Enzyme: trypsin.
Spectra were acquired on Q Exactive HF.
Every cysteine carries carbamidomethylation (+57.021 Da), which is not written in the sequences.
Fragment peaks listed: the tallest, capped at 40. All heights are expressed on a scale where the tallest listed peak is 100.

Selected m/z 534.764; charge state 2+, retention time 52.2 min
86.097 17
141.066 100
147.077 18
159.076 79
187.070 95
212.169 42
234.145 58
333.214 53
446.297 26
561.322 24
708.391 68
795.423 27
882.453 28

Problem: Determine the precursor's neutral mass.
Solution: M = (m/z − 1.00728) × 2 = 1067.513 Da.

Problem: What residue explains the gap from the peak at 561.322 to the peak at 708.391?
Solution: Taking the difference yields 147.069, in agreement with phenylalanine (F), residue mass 147.068.

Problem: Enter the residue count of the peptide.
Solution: The peptide is 10 residues long.

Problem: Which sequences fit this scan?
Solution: ADSSFDIVSK
Est. probability: 99%
Could also be: none

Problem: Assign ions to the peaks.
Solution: 234.145 y2 +SK, 333.214 y3 +V, 446.297 y4 +I, 561.322 y5 +D, 708.391 y6 +F, 795.423 y7 +S, 882.453 y8 +S, 187.070 b2 +AD, 159.076 a2, 86.097 L/I immonium

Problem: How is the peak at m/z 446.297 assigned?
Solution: You are looking at y4 at m/z 446.297, which corresponds to the last 4 residues (IVSK), charge 1+.

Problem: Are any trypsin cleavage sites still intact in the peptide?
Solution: It has none.

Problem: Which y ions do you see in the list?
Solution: y2, y3, y4, y5, y6, y7 and y8.

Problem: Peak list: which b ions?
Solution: b2.